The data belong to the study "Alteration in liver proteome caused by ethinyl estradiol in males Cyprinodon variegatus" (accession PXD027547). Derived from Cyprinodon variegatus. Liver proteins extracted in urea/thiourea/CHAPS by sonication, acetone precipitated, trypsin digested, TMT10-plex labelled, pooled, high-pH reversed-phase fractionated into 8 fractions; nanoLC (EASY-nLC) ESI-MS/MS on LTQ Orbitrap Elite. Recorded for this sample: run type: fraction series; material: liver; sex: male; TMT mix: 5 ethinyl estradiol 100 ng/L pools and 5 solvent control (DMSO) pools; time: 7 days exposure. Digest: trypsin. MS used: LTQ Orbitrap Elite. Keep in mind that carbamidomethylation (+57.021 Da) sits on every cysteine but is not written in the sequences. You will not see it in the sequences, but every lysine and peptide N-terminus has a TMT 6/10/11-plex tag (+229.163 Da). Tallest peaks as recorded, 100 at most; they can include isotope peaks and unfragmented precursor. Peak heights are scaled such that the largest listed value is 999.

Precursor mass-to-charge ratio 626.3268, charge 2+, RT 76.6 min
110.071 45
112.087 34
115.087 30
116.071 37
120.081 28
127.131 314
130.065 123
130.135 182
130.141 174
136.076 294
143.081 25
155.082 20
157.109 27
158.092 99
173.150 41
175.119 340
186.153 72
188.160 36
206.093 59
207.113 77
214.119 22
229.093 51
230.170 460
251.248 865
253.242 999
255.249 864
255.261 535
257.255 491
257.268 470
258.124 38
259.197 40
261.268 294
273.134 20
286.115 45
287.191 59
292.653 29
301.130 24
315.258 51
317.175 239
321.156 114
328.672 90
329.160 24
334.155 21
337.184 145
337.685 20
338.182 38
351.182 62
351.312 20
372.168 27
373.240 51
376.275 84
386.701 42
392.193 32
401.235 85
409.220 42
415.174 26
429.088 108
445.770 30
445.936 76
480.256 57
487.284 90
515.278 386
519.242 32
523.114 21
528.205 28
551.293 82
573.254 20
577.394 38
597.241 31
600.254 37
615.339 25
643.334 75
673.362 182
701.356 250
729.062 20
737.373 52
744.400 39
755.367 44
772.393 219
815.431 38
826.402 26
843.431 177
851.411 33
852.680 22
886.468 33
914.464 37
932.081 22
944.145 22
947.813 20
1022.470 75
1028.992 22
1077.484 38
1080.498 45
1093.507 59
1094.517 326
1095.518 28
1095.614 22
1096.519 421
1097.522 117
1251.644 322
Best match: GNNWAAAYR, probability 99%
Theoretical neutral mass: 1250.6359 Da
Mass error: +2.5 ppm
Explained intensity: 37%
Bond coverage: 8 of 8
Specificity: one end was not made by the enzyme
Stretches of unproven order: none
Peak annotations:
  112.09 imm R-NH3
  127.13 reporter
  130.14 reporter
  130.14 reporter
  136.08 imm Y
  157.11 y1-H2O
  158.09 y1-NH3
  175.12 y1
  214.12 int AAA
  230.17 cleaved tag
  259.20 a1
  287.19 b1
  321.16 y2-NH3
  329.16 int WAA
  338.18 y2
  372.17 int NWA
  373.24 a2
  392.19 y3-NH3
  401.24 b2
  409.22 y3
  415.17 int NNW
  480.26 y4
  487.28 a3
  515.28 b3
  551.29 y5
  673.36 a4
  701.36 b4
  737.37 y6
  744.40 a5
  755.37 b5-NH3
  772.39 b5
  815.43 a6
  826.40 b6-NH3
  843.43 b6
  851.41 y7
  886.47 a7
  914.46 b7
  1251.64 precursor